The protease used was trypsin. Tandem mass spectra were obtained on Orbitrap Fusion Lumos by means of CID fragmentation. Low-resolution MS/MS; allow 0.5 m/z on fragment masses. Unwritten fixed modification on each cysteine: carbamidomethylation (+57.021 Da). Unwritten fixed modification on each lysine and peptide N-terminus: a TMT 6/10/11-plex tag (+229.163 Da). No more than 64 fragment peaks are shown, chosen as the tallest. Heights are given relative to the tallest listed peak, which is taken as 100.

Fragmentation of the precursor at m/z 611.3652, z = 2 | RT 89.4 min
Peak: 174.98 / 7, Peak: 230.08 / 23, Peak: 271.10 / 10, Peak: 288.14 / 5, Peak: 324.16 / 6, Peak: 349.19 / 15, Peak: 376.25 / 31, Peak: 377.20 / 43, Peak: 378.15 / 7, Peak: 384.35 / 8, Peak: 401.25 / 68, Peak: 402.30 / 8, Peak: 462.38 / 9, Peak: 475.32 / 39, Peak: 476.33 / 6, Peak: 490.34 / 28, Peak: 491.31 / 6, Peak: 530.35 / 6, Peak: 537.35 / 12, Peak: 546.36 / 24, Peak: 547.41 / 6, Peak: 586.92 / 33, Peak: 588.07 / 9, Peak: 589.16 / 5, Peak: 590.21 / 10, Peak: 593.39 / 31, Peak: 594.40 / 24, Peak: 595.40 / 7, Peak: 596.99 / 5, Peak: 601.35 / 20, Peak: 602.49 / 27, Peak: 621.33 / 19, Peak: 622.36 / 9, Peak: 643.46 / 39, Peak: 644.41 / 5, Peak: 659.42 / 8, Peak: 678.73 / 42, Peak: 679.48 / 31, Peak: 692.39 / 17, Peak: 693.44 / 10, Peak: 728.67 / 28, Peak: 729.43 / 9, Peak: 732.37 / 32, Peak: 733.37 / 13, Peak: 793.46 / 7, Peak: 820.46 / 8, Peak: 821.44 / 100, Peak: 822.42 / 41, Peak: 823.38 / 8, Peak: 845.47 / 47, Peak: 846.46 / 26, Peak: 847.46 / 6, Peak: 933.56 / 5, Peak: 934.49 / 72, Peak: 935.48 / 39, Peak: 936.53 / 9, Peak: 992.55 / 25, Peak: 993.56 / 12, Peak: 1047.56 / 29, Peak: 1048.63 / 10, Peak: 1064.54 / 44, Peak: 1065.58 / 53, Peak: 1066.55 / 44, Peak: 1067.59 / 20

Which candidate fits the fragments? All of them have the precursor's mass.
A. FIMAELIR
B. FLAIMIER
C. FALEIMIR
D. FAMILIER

Option A. Matched b and y ions by option: 14 for A, 6 for B, 6 for C and 7 for D.

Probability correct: 0.99
Marked peaks:
174.98  y1
271.10  y2-NH3
288.14  y2
349.19  a1
377.20  b1
378.15  b1 isotope
384.35  y3-NH3
401.25  y3
402.30  y3 isotope
462.38  a2
490.34  b2
491.31  b2 isotope
530.35  y4
593.39  a3
601.35  y5
602.49  p-H2O++
621.33  b3
622.36  b3 isotope
692.39  b4
693.44  b4 isotope
732.37  y6
733.37  y6 isotope
793.46  a5
821.44  b5
822.42  b5 isotope
845.47  y7
846.46  y7 isotope
934.49  b6
935.48  b6 isotope
1047.56  b7
1048.63  b7 isotope